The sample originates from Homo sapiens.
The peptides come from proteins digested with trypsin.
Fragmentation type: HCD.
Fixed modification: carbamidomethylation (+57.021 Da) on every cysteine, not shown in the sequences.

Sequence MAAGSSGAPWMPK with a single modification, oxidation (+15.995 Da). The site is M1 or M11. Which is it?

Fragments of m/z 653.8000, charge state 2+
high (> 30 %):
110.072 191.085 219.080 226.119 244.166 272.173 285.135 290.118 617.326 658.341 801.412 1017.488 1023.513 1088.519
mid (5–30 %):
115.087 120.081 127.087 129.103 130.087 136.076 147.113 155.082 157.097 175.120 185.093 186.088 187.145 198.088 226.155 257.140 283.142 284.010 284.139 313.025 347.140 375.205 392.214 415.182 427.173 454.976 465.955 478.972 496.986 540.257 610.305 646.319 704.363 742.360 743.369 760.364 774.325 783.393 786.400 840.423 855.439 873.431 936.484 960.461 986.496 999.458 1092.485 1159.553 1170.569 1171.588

b2 at 219.080, b3 at 290.118 and y10 at 1017.488 can be matched with the modification on M1, but not with it on M11. Assigned site M1: M[Oxidation]AAGSSGAPWMPK.

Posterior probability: 99%
Identified fragments: 219.080 = b2, 191.085 = a2, 244.166 = y2, 1017.488 = y10, 290.118 = b3, 658.341 = y5, 226.119 = b3-CH4SO, 1088.519 = y11, 129.103 = y1-H2O, 873.431 = y8, 155.082 = b2-CH4SO, 147.113 = y1, 415.182 = internal PWM, 375.205 = y3, 786.400 = y7, 960.461 = y9, 283.142 = b4-CH4SO, 226.155 = y2-H2O, 1159.553 = y12, 130.087 = y1-NH3, 347.140 = b4